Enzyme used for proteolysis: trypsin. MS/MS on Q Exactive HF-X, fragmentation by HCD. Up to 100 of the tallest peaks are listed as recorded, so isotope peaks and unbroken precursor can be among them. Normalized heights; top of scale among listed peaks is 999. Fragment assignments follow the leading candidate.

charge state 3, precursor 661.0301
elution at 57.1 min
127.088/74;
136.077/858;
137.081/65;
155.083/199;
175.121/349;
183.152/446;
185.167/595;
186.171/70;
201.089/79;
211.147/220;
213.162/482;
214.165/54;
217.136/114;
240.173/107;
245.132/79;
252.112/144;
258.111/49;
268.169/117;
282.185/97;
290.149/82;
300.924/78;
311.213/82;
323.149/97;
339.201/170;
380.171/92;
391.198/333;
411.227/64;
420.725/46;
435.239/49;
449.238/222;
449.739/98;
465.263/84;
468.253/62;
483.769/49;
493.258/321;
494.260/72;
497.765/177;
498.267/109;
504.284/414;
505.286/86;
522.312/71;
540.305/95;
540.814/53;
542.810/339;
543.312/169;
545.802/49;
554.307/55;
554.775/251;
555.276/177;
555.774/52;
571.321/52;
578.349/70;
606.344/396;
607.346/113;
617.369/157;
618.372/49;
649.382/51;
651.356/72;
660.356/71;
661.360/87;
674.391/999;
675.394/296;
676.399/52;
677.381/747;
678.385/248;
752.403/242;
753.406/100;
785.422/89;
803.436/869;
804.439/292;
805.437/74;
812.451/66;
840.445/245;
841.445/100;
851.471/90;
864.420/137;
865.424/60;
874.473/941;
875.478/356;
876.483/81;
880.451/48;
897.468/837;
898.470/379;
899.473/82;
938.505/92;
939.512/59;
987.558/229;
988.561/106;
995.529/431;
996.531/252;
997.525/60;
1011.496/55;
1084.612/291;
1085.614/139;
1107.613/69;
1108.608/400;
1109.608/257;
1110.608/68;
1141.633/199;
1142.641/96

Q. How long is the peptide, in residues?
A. 19 residues in total.

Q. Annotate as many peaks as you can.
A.
| m/z | ion |
|---|---|
| 674.391 | y6+ |
| 874.473 | y8+ |
| 803.436 | y7+ |
| 136.077 | imm. Y |
| 897.468 | b9+ |
| 677.381 | b7+ |
| 183.152 | internal PL-CO |
| 504.284 | y4+ |
| 606.344 | b6+ |
| 898.470 | b9+ iso1 |
| 875.478 | y8+ iso1 |
| 175.121 | y1+ |
| 542.810 | y10++ |
| 391.198 | y3+ |
| 493.258 | b5+ |
| 675.394 | y6+ iso1 |
| 804.439 | y7+ iso1 |
| 1084.612 | y10+ |
| 678.385 | b7+ iso1 |
| 840.445 | b8+ |
| 987.558 | y9+ |
| 449.238 | b9++ |
| 211.147 | internal PL |
| 155.083 | internal GP |
| 1141.633 | y11+ |
| 497.765 | b10++ |
| 543.312 | y10++ iso1 |
| 617.369 | y5+ |
| 252.112 | b2+ |
| 1085.614 | y10+ iso1 |
| 268.169 | internal GPL |
| 607.346 | b6+ iso1 |
| 498.267 | b10++ iso1 |
| 988.561 | y9+ iso1 |
| 841.445 | b8+ iso1 |
| 449.739 | b9++ iso1 |
| 323.149 | b3+ |
| 282.185 | internal PLA |
| 1142.641 | y11+ iso1 |
| 380.171 | b4+ |
| 785.422 | y7-H2O+ |
| 505.286 | y4+ iso1 |
| 465.263 | a5+ |
| 290.149 | y2+ |
| 899.473 | b9+ iso2 |
| 876.483 | y8+ iso2 |
| 201.089 | internal AE |
| 805.437 | y7+ iso2 |
| 127.088 | internal GP-CO |
| 494.260 | b5+ iso1 |
| 578.349 | a6+ |
| 1107.613 | b11+ |
| 812.451 | a8+ |
| 137.081 | imm. Y iso1 |
| 411.227 | internal PLAE |
| 468.253 | internal PLAEG |
| 554.307 | b11++ |
| 676.399 | y6+ iso2 |
| 571.321 | y11++ |
| 649.382 | a7+ |
| 258.111 | internal AEG |
| 618.372 | y5+ iso1 |
| 420.725 | b8++ |

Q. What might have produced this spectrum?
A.
#1 NHAGLIAYGPLAEGLLTDR (0.99)
Another precursor seems to contribute: LVIGSVTEFVTR, charge 2, m/z 660.89; its peaks: b2+ 213.162, y4+ 522.312, y5+ 651.356, y6+ 752.403, y7+ 851.471, y8+ 938.505, y9+ 995.529, y10+ 1108.608